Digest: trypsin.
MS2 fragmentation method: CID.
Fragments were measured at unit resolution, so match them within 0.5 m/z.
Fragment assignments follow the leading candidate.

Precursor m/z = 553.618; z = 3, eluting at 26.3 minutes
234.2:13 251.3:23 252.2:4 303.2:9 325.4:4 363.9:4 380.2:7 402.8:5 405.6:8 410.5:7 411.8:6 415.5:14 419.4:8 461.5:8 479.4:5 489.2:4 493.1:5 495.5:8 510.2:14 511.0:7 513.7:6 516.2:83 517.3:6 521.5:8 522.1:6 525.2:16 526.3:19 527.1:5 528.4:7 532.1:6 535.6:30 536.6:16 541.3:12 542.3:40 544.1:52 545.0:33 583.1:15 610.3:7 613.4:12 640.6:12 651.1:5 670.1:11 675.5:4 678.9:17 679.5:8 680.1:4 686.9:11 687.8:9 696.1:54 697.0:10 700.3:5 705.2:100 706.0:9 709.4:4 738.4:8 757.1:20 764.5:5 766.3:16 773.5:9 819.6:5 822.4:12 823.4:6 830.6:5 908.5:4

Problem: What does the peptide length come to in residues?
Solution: It contains 14 residues.

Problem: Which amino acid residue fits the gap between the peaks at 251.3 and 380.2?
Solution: Subtraction gives 128.9, which matches the residue mass of glutamate (E) (129.0).

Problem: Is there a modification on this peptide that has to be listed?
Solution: No reportable modification.

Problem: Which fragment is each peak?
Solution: 303.2 = y3 +GVK, 675.5 = y6 +EKD, 822.4 = y7 +F, 411.8 = y7²⁺, 461.5 = y8²⁺ +V, 525.2 = y9²⁺ +K, 583.1 = y10²⁺ +D, 640.6 = y11²⁺ +D, 705.2 = y12²⁺ +E, 773.5 = y13²⁺ +H, 516.2 = y13³⁺, 251.3 = b2 +IH, 380.2 = b3 +E, 610.3 = b5 +DD, 738.4 = b6 +K, 419.4 = b7²⁺ +V, 678.9 = b11²⁺, 757.1 = b13²⁺ +GV, 823.4 = y7 M+1

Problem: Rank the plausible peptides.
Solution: IHEDDKVFEKDGVK
Certainty: very strong

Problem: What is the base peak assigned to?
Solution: For m/z 705.2, the assignment is y12²⁺: the last 12 residues (EDDKVFEKDGVK), charge 2+.

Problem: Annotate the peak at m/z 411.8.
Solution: m/z 411.8, ion y7²⁺, the last 7 residues (FEKDGVK), charge 2+.